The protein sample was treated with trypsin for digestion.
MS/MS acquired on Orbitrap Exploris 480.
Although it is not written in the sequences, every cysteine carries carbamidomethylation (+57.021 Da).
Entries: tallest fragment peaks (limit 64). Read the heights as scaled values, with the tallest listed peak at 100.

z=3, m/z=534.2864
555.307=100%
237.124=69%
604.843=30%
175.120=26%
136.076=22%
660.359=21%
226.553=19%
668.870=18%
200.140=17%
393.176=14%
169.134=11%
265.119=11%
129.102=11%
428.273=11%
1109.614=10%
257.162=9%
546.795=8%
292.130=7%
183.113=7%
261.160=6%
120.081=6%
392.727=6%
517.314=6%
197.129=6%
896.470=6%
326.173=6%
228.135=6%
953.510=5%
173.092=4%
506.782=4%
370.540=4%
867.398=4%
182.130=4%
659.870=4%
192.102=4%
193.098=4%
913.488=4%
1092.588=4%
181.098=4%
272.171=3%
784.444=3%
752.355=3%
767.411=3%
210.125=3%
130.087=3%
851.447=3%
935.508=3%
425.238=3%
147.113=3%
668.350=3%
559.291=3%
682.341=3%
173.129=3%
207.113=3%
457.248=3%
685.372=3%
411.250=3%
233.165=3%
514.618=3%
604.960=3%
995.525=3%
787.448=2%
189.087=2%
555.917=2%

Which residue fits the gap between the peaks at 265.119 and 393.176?
The peaks are 128.057 apart, matching glutamine (Q) with residue mass 128.059.

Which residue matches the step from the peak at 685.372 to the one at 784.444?
Here the gap is 99.072, a match for valine (V) with its residue mass of 99.068.

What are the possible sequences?
TYQVPVEVQEPRR
Match probability: 0.99

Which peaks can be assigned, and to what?
175.120 is y1, 428.273 is y3, 685.372 is y5, 784.444 is y6, 392.727 is y6^2+, 913.488 is y7, 457.248 is y7^2+, 506.782 is y8^2+, 1109.614 is y9, 555.307 is y9^2+, 604.843 is y10^2+, 668.870 is y11^2+, 265.119 is b2, 393.176 is b3, 411.250 is y3-NH3, 668.350 is y5-NH3, 767.411 is y6-NH3, 896.470 is y7-NH3, 995.525 is y8-NH3, 1092.588 is y9-NH3, 546.795 is y9-NH3^2+, 659.870 is y11-H2O^2+, 660.359 is y11-NH3^2+, 237.124 is a2, 169.134 is int VP-CO, 197.129 is int VP, 200.140 is int QV-CO, 228.135 is int QV, 292.130 is int YQ, 326.173 is int PVE, 425.238 is int VPVE, 682.341 is int PVEVQE, 136.076 is immonium Y

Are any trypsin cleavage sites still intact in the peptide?
1, C-terminal to R12.